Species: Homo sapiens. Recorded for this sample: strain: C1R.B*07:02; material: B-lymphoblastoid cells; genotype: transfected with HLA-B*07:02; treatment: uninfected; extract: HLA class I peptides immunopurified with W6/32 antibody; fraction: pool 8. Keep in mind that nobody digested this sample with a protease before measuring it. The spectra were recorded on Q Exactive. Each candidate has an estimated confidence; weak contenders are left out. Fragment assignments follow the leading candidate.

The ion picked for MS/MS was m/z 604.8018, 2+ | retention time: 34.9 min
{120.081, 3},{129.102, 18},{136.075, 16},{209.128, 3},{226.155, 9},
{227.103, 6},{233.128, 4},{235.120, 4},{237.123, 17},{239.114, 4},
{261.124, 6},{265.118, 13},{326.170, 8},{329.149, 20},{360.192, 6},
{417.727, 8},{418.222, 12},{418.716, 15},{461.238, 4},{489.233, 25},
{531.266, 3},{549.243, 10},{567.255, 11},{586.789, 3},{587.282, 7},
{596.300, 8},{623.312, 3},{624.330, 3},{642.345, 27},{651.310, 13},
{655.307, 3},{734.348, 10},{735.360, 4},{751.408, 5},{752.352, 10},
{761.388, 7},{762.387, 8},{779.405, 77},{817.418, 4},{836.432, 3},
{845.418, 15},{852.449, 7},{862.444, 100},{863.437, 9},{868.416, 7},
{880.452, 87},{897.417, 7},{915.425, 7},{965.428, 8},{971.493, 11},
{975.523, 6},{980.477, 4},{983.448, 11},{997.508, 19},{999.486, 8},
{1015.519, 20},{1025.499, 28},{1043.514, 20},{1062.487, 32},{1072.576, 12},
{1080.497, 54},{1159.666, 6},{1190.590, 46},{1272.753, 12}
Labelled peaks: b8-H2O = 862.444 | b8 = 880.452 | b7 = 779.405 | y9 = 1080.497 | y9-H2O = 1062.487 | b9-H2O = 1025.499 | b6 = 642.345 | b9 = 1043.514 | a9 = 1015.519 | y2 = 329.149 | internal TY-CO = 237.123 | imm(Y) = 136.075 | internal TY = 265.118 | internal PDSTLH = 651.310 | y8 = 983.448 | y4 = 567.255 | y4-H2O = 549.243 | b2 = 226.155 | y8-H2O = 965.428 | y7 = 868.416 | b7-H2O = 761.388 | a7 = 751.408 | internal HT = 239.114 | b6-H2O = 624.330 | b2-NH3 = 209.128 | imm(F) = 120.081
Interpretation: KPDSTLHTYF
Match confidence: very high
PTMs: none
Calculated monoisotopic mass: 1207.5873 Da
Explained intensity: 63%
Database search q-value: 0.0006
Protein match: Transmembrane protein 214 (TMEM214, Q6NUQ4)
Position in protein: 357-366